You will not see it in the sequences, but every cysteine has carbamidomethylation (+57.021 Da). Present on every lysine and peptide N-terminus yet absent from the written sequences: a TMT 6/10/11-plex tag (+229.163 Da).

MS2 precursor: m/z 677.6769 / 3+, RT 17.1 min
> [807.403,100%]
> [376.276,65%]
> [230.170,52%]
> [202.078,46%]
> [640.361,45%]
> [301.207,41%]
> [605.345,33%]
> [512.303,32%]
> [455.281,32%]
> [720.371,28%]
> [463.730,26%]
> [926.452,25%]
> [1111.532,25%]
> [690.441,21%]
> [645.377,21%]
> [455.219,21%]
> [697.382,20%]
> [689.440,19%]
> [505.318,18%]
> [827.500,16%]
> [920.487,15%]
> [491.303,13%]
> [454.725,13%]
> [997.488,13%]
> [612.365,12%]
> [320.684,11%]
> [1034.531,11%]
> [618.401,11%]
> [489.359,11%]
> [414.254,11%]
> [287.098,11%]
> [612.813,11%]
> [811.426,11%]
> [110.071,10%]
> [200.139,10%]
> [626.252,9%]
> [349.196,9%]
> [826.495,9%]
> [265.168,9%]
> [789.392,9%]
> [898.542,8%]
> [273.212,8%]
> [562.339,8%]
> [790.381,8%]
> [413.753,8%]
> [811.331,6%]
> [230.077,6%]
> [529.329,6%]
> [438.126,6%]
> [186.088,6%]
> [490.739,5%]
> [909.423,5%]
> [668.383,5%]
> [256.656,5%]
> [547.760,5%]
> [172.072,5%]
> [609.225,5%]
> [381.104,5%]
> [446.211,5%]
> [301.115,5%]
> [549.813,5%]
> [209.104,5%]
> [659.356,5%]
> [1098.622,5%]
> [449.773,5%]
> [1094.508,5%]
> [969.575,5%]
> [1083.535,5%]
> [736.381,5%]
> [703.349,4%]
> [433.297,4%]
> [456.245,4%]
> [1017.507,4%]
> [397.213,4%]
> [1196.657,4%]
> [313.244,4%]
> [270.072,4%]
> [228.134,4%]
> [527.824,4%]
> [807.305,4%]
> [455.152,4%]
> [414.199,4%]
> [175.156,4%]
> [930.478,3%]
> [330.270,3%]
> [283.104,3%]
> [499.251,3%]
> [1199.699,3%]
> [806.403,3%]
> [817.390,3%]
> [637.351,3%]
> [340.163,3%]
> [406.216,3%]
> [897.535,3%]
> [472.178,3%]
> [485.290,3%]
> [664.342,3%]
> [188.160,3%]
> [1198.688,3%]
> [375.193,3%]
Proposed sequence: APGGQGNDANISDNDK (99%)
PTMs: only the fixed ones; Theoretical neutral mass: 2030.0071 Da; Precursor mass error: +0.9 ppm; Bond coverage: 15 of 15; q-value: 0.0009; Order taken from the database: none
Annotated peaks:
m/z 172.072: int. GN
m/z 186.088: int. GQ
m/z 200.139: int. NI-CO
m/z 228.134: int. NI
m/z 230.077: int. ND
m/z 230.170: intact tag
m/z 273.212: a1
m/z 287.098: int. GND
m/z 301.115: int. NDA
m/z 301.207: b1
m/z 340.163: int. PGGQ
m/z 376.276: y1
m/z 414.199: int. DANI
m/z 455.281: b3
m/z 491.303: y2
m/z 512.303: b4
m/z 605.345: y3
m/z 612.365: a5
m/z 640.361: b5
m/z 697.382: b6
m/z 703.349: y4-NH3
m/z 720.371: y4
m/z 789.392: y5-H2O
m/z 790.381: y5-NH3
m/z 807.403: y5
m/z 811.426: b7
m/z 817.390: y14 2+
m/z 909.423: b8-NH3
m/z 920.487: y6
m/z 926.452: b8
m/z 997.488: b9
m/z 1017.507: y7-NH3
m/z 1034.531: y7
m/z 1083.535: a10
m/z 1094.508: b10-NH3
m/z 1111.532: b10

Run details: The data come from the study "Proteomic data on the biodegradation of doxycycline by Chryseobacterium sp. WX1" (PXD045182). This sample is of Chryseobacterium sp. P567 origin. The sample: strain: WX1; material: cells; time: 24 h; medium: doxycycline degradation medium. The protease used was trypsin. Fragmentation: HCD; instrument: Orbitrap Exploris 480.